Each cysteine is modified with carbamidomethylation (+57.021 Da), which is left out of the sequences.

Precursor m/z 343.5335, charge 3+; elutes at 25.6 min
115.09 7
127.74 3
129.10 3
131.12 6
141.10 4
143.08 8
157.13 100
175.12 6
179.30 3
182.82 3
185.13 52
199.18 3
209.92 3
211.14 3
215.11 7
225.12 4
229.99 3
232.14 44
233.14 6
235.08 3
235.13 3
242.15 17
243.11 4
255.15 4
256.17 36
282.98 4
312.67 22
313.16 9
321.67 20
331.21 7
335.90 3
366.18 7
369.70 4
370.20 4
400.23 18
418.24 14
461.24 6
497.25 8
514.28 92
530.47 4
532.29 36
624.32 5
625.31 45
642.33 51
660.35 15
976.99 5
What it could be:
  LAALQNSVGR - 99%
Monoisotopic mass: 1027.5774 Da
Error: +1.2 ppm
Source protein: Fibulin-7 (FBLN7, Q53RD9)
Residues: 62-71
Organism: Homo sapiens
Annotated peaks: int AA-CO = 115.09; int AA = 143.08; a2 = 157.13; y1 = 175.12; b2 = 185.13; y2-NH3 = 215.11; y2 = 232.14; int LQ = 242.15; int QN = 243.11; b3 = 256.17; y6-H2O(2+) = 321.67; y3 = 331.21; y4-H2O = 400.23; y4 = 418.24; y5-H2O = 514.28; y5 = 532.29; y6-H2O = 642.33; y6 = 660.35

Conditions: The sample material stems from Homo sapiens. The digesting enzyme was trypsin. The method of fragmentation was HCD.